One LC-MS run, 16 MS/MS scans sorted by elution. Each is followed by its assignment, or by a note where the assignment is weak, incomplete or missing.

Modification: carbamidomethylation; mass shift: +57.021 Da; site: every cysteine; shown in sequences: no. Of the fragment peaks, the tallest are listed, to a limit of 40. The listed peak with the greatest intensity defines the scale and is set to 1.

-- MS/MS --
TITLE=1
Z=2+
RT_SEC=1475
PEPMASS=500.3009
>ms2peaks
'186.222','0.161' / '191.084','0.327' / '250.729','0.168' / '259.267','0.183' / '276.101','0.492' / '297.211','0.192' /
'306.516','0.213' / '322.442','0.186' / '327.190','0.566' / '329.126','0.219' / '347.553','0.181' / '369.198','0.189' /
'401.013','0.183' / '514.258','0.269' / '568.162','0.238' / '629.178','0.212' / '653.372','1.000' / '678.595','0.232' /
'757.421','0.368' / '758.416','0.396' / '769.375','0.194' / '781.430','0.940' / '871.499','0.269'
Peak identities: 758.416 (y6), 871.499 (y7 +L)
Putative IDs:
#1 KLQQDLVR | fair, 70%

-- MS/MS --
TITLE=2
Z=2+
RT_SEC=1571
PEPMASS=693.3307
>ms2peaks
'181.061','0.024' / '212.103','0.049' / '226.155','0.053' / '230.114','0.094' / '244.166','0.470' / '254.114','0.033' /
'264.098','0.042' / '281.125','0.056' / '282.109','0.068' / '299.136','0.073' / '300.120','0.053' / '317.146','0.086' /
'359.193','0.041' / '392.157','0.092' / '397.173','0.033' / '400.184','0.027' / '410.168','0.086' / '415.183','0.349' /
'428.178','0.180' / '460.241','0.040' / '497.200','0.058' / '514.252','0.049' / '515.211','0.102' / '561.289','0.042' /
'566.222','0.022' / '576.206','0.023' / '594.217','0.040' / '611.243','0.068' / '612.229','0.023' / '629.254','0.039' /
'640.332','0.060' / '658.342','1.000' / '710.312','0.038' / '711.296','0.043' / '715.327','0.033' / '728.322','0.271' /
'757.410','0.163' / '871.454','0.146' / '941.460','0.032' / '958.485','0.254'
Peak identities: none made
Putative IDs: unassigned

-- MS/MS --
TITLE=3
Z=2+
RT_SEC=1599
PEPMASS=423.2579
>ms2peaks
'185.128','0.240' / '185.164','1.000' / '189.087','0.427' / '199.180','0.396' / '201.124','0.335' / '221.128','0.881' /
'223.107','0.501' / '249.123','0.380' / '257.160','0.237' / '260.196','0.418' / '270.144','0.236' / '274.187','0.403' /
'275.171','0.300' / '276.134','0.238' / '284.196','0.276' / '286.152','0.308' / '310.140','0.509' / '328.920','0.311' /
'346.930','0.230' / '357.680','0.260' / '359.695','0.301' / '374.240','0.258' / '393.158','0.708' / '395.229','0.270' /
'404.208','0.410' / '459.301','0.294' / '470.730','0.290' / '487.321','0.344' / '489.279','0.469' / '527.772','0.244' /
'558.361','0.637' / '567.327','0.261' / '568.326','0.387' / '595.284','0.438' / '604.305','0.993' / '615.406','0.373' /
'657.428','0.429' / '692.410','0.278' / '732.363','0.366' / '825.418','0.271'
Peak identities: 275.171 (y2 +QK), 374.240 (y3 +V), 487.321 (y4 +L), 558.361 (y5 +A), 657.428 (y6 +V), 189.087 (b2 +ST), 257.160 (y2-H2O), 270.144 (b3-H2O)
Putative IDs:
#1 STVALVQK | fair, 80%
#2 STVAQLVK | speculative, 15%
More than one sequence is compatible with the scan.

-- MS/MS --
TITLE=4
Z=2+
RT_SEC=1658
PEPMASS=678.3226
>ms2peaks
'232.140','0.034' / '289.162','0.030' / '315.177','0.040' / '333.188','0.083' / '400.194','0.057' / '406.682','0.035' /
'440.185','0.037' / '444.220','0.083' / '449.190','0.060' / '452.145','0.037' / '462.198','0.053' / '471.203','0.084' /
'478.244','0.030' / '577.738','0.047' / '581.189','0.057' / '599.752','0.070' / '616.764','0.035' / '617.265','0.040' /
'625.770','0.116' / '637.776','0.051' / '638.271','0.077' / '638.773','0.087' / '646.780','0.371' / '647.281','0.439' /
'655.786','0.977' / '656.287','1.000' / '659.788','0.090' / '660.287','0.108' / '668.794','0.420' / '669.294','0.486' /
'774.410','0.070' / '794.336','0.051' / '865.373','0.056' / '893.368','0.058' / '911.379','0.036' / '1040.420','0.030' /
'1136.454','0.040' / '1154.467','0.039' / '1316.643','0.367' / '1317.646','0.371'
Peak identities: none made
Putative IDs: unidentified

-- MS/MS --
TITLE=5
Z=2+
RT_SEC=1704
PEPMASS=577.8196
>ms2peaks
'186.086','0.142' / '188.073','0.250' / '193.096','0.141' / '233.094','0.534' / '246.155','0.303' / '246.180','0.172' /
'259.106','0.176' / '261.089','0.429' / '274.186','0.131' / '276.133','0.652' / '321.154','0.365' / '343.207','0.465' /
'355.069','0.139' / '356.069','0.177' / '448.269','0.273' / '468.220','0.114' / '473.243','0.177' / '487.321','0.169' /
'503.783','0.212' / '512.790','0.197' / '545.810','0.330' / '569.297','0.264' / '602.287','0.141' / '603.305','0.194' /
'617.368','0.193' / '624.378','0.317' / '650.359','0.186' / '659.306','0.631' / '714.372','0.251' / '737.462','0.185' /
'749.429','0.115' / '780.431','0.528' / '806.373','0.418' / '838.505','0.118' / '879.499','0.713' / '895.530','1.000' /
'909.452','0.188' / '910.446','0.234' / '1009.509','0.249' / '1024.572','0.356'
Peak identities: 617.368 (y5), 780.431 (y6 +Y), 879.499 (y7 +V), 276.133 (b2 +FQ), 259.106 (b2-NH3), 569.297 (parent-NH3++)
Putative IDs:
#1 FQVYSNLKR | fair, 70%

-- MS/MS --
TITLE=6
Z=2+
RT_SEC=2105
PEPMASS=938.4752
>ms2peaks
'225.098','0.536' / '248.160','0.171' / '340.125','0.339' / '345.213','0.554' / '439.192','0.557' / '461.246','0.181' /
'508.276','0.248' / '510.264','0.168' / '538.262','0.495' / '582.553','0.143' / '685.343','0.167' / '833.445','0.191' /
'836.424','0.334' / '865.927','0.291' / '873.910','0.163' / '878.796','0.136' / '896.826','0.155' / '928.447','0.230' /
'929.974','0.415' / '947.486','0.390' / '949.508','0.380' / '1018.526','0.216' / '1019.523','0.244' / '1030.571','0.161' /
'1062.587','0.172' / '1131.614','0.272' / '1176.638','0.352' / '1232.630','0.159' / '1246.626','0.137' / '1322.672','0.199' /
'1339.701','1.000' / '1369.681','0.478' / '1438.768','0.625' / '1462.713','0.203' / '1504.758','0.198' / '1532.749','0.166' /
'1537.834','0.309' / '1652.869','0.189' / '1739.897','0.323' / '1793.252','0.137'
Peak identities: none made
Putative IDs: unknown

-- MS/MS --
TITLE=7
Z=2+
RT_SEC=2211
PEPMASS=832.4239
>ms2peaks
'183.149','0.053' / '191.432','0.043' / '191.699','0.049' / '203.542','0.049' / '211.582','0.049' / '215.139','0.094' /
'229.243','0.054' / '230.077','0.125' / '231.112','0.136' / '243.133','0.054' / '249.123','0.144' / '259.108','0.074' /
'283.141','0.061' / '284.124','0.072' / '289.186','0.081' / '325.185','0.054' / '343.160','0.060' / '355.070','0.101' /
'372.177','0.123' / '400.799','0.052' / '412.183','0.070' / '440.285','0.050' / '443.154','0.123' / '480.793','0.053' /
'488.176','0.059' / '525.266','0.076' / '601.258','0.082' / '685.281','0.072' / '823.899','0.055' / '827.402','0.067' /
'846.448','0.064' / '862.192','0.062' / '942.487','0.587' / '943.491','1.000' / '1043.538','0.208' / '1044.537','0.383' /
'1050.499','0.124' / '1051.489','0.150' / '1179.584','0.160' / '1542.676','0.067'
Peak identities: 1051.489 (y9), 1179.584 (y10 +K), 243.133 (b2 +EI), 372.177 (b3 +E), 215.139 (a2), 823.899 (parent-NH3++)
Putative IDs:
#1 EIEIKADEEFAIEK | fair, 65%

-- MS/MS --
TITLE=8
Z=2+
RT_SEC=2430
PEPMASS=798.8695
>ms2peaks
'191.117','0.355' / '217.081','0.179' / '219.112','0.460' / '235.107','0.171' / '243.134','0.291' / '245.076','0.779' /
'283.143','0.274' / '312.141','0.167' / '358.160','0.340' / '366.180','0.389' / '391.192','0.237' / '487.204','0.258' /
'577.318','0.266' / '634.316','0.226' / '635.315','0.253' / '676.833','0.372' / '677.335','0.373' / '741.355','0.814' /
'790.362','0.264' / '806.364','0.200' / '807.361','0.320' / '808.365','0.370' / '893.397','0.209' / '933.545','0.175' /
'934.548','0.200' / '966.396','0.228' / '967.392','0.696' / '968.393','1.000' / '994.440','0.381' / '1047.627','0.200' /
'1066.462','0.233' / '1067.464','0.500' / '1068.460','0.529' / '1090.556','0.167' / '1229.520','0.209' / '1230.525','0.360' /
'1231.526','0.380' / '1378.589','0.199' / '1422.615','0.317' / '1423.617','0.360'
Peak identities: none made
Putative IDs: unknown

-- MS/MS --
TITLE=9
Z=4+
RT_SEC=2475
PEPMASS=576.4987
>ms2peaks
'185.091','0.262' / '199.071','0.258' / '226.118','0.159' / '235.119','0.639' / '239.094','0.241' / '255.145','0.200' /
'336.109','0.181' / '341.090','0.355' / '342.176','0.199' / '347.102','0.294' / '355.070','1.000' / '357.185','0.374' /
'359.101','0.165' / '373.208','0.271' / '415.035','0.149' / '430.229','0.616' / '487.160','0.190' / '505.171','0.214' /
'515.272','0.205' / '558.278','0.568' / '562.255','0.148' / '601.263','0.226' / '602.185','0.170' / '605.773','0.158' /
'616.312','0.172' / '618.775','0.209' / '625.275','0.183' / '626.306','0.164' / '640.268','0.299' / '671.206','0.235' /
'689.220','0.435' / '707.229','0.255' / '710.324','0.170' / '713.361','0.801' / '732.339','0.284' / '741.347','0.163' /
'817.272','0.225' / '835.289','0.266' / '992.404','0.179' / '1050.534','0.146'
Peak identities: none made
Putative IDs: unknown

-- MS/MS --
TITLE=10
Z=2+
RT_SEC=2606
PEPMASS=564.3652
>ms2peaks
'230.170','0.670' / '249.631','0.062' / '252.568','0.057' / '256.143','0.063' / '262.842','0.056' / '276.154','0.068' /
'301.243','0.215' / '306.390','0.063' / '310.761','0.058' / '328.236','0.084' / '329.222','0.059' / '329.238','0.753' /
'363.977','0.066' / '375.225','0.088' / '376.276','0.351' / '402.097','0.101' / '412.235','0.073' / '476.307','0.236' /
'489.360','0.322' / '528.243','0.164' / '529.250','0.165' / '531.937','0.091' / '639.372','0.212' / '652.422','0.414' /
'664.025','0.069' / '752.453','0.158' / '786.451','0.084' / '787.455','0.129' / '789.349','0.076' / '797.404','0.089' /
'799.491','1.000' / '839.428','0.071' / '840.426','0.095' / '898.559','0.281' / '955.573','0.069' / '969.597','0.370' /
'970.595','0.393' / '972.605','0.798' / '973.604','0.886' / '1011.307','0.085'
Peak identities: none made
Putative IDs: no peptide assigned

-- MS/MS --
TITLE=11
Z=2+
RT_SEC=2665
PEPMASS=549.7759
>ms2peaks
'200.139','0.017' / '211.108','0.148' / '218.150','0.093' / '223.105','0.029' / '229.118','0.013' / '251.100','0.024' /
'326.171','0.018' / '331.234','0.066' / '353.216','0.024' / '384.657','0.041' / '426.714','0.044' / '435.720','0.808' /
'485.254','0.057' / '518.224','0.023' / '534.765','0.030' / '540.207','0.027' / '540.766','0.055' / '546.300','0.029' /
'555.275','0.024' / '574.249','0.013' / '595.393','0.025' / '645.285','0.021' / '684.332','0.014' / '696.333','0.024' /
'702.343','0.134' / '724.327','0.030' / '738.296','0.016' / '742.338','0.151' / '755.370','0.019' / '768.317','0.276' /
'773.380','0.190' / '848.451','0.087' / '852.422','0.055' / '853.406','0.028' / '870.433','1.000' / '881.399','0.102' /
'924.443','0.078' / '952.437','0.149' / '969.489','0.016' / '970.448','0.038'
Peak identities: none made
Putative IDs: no reliable match

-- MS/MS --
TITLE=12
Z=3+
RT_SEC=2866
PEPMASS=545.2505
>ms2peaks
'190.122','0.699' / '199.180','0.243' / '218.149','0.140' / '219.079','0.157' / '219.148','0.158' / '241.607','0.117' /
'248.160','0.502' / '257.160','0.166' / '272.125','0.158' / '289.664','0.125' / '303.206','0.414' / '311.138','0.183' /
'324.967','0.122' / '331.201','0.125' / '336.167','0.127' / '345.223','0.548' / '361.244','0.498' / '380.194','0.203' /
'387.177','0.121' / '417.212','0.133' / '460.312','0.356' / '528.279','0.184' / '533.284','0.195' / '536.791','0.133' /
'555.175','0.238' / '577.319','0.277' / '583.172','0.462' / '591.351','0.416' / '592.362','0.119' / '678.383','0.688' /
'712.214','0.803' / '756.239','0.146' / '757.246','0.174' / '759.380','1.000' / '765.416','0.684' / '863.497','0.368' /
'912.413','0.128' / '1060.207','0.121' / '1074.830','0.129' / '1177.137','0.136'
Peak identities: none made
Putative IDs: unidentified

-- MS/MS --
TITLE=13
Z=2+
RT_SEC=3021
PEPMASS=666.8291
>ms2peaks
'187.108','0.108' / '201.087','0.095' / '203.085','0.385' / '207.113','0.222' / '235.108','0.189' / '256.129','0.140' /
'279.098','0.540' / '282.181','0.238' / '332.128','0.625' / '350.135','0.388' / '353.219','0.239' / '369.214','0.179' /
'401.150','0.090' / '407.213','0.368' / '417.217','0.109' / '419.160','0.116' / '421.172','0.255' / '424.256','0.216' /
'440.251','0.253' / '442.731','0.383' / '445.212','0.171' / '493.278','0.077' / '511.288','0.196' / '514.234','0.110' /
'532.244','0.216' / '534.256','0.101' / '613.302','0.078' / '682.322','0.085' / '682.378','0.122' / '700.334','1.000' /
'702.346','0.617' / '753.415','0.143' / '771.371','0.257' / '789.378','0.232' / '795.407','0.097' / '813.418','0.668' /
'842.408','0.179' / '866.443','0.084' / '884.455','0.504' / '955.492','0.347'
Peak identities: none made
Putative IDs: no reliable match

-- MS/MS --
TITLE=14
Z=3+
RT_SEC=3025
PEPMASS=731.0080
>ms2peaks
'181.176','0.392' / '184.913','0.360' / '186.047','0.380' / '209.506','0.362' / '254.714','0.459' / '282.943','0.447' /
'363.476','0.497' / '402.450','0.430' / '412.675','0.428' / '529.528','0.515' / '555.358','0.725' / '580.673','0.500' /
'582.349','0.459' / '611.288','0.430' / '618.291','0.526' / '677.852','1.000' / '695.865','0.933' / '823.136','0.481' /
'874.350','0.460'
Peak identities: none made
Putative IDs: unknown

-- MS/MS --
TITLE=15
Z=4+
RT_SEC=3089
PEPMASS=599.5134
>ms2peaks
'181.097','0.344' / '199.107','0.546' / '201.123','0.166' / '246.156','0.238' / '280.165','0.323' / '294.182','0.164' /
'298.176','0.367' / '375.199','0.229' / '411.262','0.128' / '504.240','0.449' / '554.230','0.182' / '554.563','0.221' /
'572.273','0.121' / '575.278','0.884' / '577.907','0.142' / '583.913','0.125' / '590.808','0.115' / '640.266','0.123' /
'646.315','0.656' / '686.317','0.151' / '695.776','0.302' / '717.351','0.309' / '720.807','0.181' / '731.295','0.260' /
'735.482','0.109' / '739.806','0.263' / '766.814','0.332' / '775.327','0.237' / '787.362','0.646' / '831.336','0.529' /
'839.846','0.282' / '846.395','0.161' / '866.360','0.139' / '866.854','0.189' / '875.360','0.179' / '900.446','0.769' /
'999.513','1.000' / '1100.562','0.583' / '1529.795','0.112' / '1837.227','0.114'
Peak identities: none made
Putative IDs: unknown

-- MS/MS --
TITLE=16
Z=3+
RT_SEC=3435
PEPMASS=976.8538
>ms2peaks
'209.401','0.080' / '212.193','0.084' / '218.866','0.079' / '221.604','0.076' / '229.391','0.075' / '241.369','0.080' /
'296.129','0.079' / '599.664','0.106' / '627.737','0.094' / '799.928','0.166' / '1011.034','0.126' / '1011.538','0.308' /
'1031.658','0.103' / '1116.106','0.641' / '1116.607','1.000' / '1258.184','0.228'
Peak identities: 799.928 (y14++), 1011.034 (y18++), 1116.106 (y20++ +PL), 1116.607 (y20++ isotope)
Putative IDs:
#1 VSNNPSVPLPPLDAWLSALAGPNRTWR | tentative, 60%

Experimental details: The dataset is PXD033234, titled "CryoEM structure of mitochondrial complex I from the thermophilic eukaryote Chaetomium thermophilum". Derived from Thermochaetoides thermophila. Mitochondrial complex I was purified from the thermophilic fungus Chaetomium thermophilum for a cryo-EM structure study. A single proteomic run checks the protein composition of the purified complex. The sample: material: purified mitochondrial complex I. Digestion was done with trypsin. Instrument and fragmentation method: Orbitrap Fusion Lumos, HCD.